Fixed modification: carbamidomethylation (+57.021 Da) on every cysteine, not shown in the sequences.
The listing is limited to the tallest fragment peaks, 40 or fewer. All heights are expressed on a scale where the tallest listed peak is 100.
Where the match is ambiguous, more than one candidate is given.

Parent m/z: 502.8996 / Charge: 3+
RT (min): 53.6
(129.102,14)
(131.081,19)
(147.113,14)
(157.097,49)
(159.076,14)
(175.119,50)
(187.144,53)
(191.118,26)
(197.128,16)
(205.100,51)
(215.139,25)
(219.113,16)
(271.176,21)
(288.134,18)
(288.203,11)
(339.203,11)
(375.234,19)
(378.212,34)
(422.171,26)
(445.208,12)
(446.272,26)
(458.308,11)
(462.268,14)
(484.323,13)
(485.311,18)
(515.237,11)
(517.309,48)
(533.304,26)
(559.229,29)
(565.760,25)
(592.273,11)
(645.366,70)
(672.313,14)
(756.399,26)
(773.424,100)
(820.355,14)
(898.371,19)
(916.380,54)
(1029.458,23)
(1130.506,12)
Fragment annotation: y(1) at 147.113; y(3) at 422.171; y(4) at 559.229; y(5) at 672.313; y(7) at 916.380; y(8) at 1029.458; y(8) 2+ at 515.237; y(9) at 1130.506; y(9) 2+ at 565.760; b(2) at 159.076; y(1)-H2O at 129.102; y(7)-H2O at 898.371; y(10)-H2O 2+ at 592.273; b(3)-H2O at 288.134; a(2) at 131.081
Best hit: GTFATLS[Formyl]ELHCDK
Estimated confidence: 90%
Runners-up: none
Backbone bonds with an ion: 8 of 12; Source protein: Hemoglobin subunit beta (HBB, P68871); Protein positions: 84-96; Organism: Homo sapiens; Precursor neutral mass: 1505.677 Da; Order taken from the database: G1-T2, F3-A4, S7-E8, C11-D12

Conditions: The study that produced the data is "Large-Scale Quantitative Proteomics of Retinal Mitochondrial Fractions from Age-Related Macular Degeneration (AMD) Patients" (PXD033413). The sample was obtained from Homo sapiens. Experimental condition: material: retinal pigment epithelium, organelle-enriched fraction; clinical group: early AMD (Minnesota Grading System stage 2). Proteolysis was carried out with trypsin. Analysis was carried out on Orbitrap Fusion Lumos.